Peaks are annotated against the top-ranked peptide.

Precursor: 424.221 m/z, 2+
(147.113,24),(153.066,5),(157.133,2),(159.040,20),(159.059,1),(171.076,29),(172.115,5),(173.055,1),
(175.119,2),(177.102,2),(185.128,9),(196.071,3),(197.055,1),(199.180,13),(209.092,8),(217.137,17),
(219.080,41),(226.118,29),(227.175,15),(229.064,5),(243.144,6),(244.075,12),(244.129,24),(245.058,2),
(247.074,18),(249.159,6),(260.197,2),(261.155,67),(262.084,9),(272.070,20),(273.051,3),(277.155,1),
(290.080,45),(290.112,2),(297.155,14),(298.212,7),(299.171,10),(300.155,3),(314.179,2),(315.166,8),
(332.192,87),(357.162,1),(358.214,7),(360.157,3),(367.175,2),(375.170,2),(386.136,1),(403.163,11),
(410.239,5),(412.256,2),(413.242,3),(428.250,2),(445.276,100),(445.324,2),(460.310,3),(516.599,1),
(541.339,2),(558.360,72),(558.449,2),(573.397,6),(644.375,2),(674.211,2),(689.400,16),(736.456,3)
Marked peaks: 147.113 y1; 261.155 y2; 332.192 y3; 445.276 y4; 558.360 y5; 689.400 y6; 159.040 b1; 290.080 b2; 403.163 b3; 243.144 y2-H2O; 244.129 y2-NH3; 314.179 y3-H2O; 315.166 y3-NH3; 428.250 y4-NH3; 541.339 y5-NH3; 272.070 b2-H2O; 262.084 a2; 375.170 a3; 157.133 internal-LA-CO; 185.128 internal-LA; 199.180 internal-LL-CO; 227.175 internal-LL; 298.212 internal-LLA; 299.171 internal-LAN; 358.214 internal-MLL; 412.256 internal-LLAN
Possible identities:
- [Carbamyl]-DMLLANK, 0.90
Modifications: carbamylation on the N-terminus
Formula: C35H62N10O12S
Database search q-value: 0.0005
Protein: Large ribosomal subunit protein uL10 (Rplp0, P19945)
Organism: Rattus norvegicus
Measured neutral mass: 846.427 Da

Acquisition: Sample origin: Rattus norvegicus. Recorded for this sample: material: beta cell line (insulinoma cells); extract: anti-FLAG co-immunoprecipitate, on-bead tryptic digest. Digestion protease: trypsin. The spectra come from Q Exactive, and fragmentation was by HCD.